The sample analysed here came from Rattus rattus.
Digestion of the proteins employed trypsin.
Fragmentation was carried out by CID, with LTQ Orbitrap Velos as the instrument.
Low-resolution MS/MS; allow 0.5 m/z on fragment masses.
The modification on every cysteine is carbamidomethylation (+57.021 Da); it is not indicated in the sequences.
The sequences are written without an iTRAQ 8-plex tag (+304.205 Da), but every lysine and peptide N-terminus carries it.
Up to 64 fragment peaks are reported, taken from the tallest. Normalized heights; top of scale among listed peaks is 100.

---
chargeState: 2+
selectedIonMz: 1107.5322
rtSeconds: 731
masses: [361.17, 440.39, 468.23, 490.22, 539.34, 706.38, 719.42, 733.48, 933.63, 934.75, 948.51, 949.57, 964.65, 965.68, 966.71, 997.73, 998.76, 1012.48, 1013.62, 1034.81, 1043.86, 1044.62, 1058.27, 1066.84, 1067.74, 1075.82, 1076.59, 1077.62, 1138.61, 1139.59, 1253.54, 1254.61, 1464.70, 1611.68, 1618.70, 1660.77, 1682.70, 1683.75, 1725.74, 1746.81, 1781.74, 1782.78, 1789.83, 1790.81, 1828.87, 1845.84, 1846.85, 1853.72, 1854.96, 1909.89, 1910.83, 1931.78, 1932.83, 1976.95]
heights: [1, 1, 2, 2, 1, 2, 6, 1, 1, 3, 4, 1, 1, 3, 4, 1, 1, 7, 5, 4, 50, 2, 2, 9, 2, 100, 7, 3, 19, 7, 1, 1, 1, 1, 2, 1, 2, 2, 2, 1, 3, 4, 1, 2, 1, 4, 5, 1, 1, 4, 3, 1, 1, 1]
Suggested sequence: YAM(+15.99)M(+15.99)QDKSEEGER
Estimated confidence: 90%
Modified residues: oxidation on M3 and oxidation on M4; Calculated monoisotopic mass: 2213.0554 Da; Mass error: -2.5 ppm; Cleavages seen: 4 of 12; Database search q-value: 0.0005; Precursor neutral mass: 2213.050 Da
Peak annotations: 361.17 (y3 +GER) | 490.22 (y4 +E) | 1138.61 (y7 +KSE) | 468.23 (b1 +Y) | 1139.59 (y7 13C)